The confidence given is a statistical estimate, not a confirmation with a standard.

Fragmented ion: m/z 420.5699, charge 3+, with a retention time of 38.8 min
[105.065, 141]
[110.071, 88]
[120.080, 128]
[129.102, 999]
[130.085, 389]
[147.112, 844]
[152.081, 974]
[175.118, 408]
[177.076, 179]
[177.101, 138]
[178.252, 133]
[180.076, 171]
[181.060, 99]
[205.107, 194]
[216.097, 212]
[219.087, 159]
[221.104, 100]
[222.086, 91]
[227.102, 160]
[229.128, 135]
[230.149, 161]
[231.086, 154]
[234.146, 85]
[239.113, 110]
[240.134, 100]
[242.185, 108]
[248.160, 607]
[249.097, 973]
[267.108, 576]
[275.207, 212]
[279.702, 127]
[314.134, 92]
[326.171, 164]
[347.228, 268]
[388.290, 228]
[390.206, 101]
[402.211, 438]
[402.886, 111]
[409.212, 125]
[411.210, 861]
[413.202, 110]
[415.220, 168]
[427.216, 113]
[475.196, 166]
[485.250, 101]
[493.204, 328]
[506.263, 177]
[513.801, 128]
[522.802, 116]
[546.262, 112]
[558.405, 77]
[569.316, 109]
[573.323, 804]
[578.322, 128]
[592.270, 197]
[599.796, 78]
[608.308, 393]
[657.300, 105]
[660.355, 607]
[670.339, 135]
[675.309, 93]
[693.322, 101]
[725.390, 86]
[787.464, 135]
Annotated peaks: 147.112 is y1 +K; 275.207 is y2 +K; 388.290 is y3 +L; 279.702 is y5++ +GL; 787.464 is y7 +ND; 522.802 is y9++ +EK; 216.097 is b2 +SQ; 129.102 is y1-H2O; 130.085 is y1-NH3; 513.801 is y9-H2O++; 578.322 is y10-NH3++
Candidates, best first:
1. SQEKNDGLLKK, high
Monoisotopic mass: 1258.6881 Da
Error: -0.2 ppm
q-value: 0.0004
Neutral mass: 1258.688 Da
Residues whose order the peaks leave open: S1-Q2, E3-K4, N5-D6, G7-L8

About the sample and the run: Recorded for this sample: organism: Saccharomyces cerevisiae. The proteins underwent trypsin digestion. Fragmentation technique: HCD.